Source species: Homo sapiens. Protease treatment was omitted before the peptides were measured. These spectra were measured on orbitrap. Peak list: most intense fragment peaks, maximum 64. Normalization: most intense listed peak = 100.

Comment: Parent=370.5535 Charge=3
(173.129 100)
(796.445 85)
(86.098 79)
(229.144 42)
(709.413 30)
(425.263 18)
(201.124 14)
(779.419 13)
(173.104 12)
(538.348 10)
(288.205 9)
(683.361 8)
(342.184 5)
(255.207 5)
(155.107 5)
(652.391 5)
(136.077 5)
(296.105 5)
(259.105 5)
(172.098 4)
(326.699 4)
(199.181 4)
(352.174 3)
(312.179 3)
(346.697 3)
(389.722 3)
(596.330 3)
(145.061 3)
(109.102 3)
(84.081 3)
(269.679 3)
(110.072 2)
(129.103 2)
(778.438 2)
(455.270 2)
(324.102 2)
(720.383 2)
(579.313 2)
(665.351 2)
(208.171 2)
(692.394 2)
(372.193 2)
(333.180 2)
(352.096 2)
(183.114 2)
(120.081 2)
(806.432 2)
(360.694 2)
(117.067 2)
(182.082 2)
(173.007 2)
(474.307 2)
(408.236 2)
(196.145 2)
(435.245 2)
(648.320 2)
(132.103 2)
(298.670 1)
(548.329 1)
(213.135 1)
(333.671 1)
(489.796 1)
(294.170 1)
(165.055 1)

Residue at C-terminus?
Leucine or isoleucine, i.e. L/I.

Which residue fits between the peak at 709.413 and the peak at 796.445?
Gap of 87.032 observed, consistent with residue mass 87.032 for serine (S).

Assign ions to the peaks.
y1 +I at 132.103; y2 +R at 288.205; y3 +H at 425.263; y3++ at 213.135; y4 +L at 538.348; y4++ at 269.679; y5 +N at 652.391; y5++ at 326.699; y6 +G at 709.413; y7 +S at 796.445; y8++ +I at 455.270; b2 +SL at 201.124; y3-NH3 at 408.236; y6-NH3++ at 346.697; y7-H2O at 778.438; y7-NH3 at 779.419; y7-H2O++ at 389.722; b2-H2O at 183.114; a2 at 173.129; internal SG-CO at 117.067; internal SG at 145.061; internal SGN at 259.105; internal HR at 294.170; immonium L/I at 86.098; immonium H at 110.072

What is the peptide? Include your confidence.
SLISGNLHRI
Confidence: confident

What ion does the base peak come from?
That peak, m/z 173.129, is a2: the first 2 residues (SL), charge 1+, minus CO.

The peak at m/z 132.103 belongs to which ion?
The ion y1 accounts for m/z 132.103: the last residue (I), charge 1+.

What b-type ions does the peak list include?
b2.

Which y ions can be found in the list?
y1, y2, y3, y4, y5, y6, y7 and y8.